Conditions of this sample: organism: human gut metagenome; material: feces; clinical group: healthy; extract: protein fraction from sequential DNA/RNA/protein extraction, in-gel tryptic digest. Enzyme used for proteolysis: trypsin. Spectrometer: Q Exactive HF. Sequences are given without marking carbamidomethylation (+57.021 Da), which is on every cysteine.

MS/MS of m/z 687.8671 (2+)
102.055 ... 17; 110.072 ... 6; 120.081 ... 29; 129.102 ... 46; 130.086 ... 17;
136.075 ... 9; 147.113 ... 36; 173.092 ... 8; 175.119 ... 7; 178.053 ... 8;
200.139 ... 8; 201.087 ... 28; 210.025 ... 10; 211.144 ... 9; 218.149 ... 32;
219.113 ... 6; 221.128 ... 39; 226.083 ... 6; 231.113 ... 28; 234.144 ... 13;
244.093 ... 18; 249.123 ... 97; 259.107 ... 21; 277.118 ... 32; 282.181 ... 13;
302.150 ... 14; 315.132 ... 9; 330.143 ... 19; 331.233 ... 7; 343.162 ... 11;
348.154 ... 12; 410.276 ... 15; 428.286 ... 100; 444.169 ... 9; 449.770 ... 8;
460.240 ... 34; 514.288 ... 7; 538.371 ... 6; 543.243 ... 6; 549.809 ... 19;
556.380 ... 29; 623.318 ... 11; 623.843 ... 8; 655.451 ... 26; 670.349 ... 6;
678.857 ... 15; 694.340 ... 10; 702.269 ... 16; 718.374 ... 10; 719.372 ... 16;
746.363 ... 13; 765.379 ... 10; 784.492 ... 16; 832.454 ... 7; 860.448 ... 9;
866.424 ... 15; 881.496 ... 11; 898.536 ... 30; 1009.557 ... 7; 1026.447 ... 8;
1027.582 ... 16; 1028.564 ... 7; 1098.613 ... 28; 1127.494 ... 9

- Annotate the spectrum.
  147.113,y1
218.149,y2
331.233,y3
428.286,y4
556.380,y5
655.451,y6
784.492,y7
898.536,y8
449.770,y8^2+
1027.582,y9
514.288,y9^2+
1098.613,y10
549.809,y10^2+
277.118,b2
348.154,b3
129.102,y1-H2O
130.086,y1-NH3
200.139,y2-H2O
410.276,y4-H2O
1009.557,y9-H2O
259.107,b2-H2O
330.143,b3-H2O
702.269,b6-H2O
102.055,a1
249.123,a2
678.857,precursor-H2O^2+
173.092,int AE-CO
201.087,int AE
211.144,int PL
219.113,int FA
226.083,int EN-H2O
244.093,int EN
282.181,int PLA
315.132,int AEN
343.162,int NEV
444.169,int AENE
120.081,immonium F

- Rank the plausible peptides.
  EFAENEVKPLAK - 99%
Another precursor seems to contribute: TFTCTAAYPESK, 2+, precursor 688.31. Ions: y2 234.144, y4 460.240, y6 694.340, y7 765.379, y8 866.424, y9 1026.447, y10 1127.494